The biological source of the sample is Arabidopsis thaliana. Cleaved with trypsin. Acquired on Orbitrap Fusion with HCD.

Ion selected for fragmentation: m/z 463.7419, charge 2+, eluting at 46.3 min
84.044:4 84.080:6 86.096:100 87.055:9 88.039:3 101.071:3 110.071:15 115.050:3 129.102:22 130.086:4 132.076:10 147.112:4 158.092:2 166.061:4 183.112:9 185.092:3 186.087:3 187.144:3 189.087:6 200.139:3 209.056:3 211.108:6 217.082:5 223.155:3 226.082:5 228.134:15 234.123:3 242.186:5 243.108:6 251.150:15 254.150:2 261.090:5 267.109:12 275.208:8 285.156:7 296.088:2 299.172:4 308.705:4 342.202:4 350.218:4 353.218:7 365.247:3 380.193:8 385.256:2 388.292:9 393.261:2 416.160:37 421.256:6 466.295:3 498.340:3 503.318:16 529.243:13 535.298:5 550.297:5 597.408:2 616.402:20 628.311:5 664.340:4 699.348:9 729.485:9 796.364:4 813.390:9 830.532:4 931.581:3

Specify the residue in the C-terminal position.
Methionine, i.e. M.

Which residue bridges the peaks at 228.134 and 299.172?
The separation is 71.038, consistent with alanine (A) at residue mass 71.037.

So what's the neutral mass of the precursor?
925.469 Da [(m/z − 1.00728) × 2].

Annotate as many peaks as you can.
416.160 -> y3 | 529.243 -> y4 | 628.311 -> y5 | 699.348 -> y6 | 813.390 -> y7 | 228.134 -> b2 | 299.172 -> b3 | 261.090 -> y2-H2O | 796.364 -> y7-NH3 | 211.108 -> b2-NH3 | 200.139 -> a2 | 158.092 -> internal NA-CO | 186.087 -> internal NA | 223.155 -> internal IH-CO | 251.150 -> internal IH | 267.109 -> internal HE | 285.156 -> internal NAV | 350.218 -> internal VIH | 380.193 -> internal IHE | 421.256 -> internal AVIH | 84.044 -> immonium E-H2O | 86.096 -> immonium L/I | 87.055 -> immonium N | 110.071 -> immonium H

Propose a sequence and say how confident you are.
INAVIHEM
ID confidence: firm

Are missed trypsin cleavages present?
No missed cleavages.

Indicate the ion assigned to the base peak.
The ion at m/z 86.096 is immonium L/I, corresponding to the immonium ion of leucine or isoleucine.